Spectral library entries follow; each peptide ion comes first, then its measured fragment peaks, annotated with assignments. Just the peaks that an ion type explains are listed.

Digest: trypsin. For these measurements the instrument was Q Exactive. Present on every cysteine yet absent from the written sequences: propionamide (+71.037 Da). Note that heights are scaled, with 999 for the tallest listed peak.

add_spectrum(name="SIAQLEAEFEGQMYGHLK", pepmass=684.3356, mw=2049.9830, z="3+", peak_list=[
    (101.072, 50, "imm. Q"),
    (102.056, 80, "imm. E"),
    (104.054, 24, "imm. M"),
    (110.072, 37, "imm. H"),
    (120.081, 206, "imm. F"),
    (129.102, 38, "y(1)-H2O"),
    (130.087, 28, "y(1)-NH3"),
    (136.076, 84, "imm. Y"),
    (147.113, 64, "y(1)"),
    (173.094, 38, "internal EA-CO"),
    (173.129, 999, "a(2)"),
    (183.077, 105, "internal EA-H2O"),
    (186.088, 30, "internal GQ"),
    (200.103, 280, "internal AQ"),
    (201.089, 91, "internal EA"),
    (201.124, 327, "b(2)"),
    (214.155, 39, "internal QL-CO"),
    (215.140, 62, "internal LE-CO"),
    (225.125, 27, "internal LE-H2O"),
    (242.150, 41, "internal QL"),
    (243.134, 96, "internal LE"),
    (249.125, 32, "internal EF-CO"),
    (260.197, 54, "y(2)"),
    (272.160, 74, "b(3)"),
    (277.119, 60, "internal EF"),
    (313.188, 69, "internal IAQ"),
    (314.170, 50, "internal LEA"),
    (330.132, 36, "internal EAE"),
    (397.258, 50, "y(3)"),
    (442.233, 33, "internal AQLE"),
    (454.278, 114, "y(4)"),
    (605.294, 37, "y(10)²⁺"),
    (617.343, 93, "y(5)"),
    (705.331, 24, "y(12)²⁺"),
    (748.383, 108, "y(6)"),
    (859.422, 24, "y(7)-NH3"),
    (876.437, 30, "y(7)"),
    (933.464, 183, "y(8)"),
    (1044.502, 28, "y(9)-H2O"),
    (1045.489, 24, "y(9)-NH3"),
    (1062.505, 112, "y(9)"),
    (1209.576, 118, "y(10)"),
    (1338.622, 73, "y(11)"),
    (1409.652, 69, "y(12)"),
    (1538.704, 51, "y(13)")
])
Chance of being right: 0.99

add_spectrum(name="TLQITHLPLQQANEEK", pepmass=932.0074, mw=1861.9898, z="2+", peak_list=[
    (101.072, 227, "imm. Q"),
    (110.072, 99, "imm. H"),
    (129.103, 999, "y(1)-H2O"),
    (130.087, 89, "y(1)-NH3"),
    (147.113, 163, "y(1)"),
    (187.145, 186, "a(2)"),
    (197.129, 67, "b(2)-H2O"),
    (215.140, 146, "b(2)"),
    (239.115, 69, "internal TH"),
    (242.150, 140, "internal LQ"),
    (258.146, 85, "y(2)-H2O"),
    (276.156, 73, "y(2)"),
    (325.187, 50, "b(3)-H2O"),
    (343.198, 313, "b(3)"),
    (352.198, 97, "internal ITH"),
    (387.188, 59, "y(3)-H2O"),
    (456.282, 67, "b(4)"),
    (519.244, 90, "y(4)"),
    (590.275, 92, "y(5)"),
    (666.395, 65, "a(6)"),
    (676.379, 125, "b(6)-H2O"),
    (694.388, 182, "b(6)"),
    (718.335, 68, "y(6)"),
    (789.460, 65, "b(7)-H2O"),
    (807.474, 287, "b(7)"),
    (846.397, 54, "y(7)"),
    (1039.511, 90, "y(9)-NH3"),
    (1056.535, 722, "y(9)"),
    (1169.622, 161, "y(10)"),
    (1306.678, 146, "y(11)"),
    (1407.723, 145, "y(12)")
])
Chance of being right: 0.99